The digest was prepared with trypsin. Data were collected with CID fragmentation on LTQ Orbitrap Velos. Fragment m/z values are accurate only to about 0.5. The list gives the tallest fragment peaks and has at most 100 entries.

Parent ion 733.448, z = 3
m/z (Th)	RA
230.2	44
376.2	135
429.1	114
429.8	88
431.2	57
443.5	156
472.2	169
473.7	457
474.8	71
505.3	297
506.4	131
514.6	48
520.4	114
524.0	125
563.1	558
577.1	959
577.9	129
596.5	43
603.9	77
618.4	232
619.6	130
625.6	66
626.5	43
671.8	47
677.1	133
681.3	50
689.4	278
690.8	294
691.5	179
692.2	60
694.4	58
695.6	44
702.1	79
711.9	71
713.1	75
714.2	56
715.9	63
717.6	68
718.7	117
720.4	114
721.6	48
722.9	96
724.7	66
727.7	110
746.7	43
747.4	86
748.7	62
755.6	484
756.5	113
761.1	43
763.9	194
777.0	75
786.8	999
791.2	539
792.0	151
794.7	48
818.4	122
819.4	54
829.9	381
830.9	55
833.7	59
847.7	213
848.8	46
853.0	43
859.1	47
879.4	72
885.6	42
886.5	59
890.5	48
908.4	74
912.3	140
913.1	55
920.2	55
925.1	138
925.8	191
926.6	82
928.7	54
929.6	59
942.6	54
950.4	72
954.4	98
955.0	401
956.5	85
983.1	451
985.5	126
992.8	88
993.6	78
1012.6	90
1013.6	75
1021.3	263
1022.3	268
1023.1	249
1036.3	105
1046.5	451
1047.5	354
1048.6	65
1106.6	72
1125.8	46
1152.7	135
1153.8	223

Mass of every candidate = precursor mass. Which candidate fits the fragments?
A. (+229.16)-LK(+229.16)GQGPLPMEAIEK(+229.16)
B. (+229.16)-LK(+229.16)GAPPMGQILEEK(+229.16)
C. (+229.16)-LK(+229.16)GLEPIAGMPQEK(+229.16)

It is A, (+229.16)-LK(+229.16)GQGPLPMEAIEK(+229.16). Matches among the b and y ions: 22 for A, 12 for B and 7 for C.

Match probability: 99%
Peak identities: y1 at 376.2, b4(2+) at 443.5, y2 at 505.3, y2 M+1 at 506.4, b6(2+) at 520.4, y7(2+) at 524.0, b7(2+) at 577.1, y3 at 618.4, b8(2+) at 625.6, y4 at 689.4, p-18(3+) at 727.7, b10(2+) at 755.6, b11(2+) at 791.2, y5 at 818.4, y5 M+1 at 819.4, b12(2+) at 847.7, b4 at 885.6, b13(2+) at 912.3, y13(2+) at 928.7, b5 at 942.6, y7 at 1046.5, y7 M+1 at 1047.5, b7 at 1152.7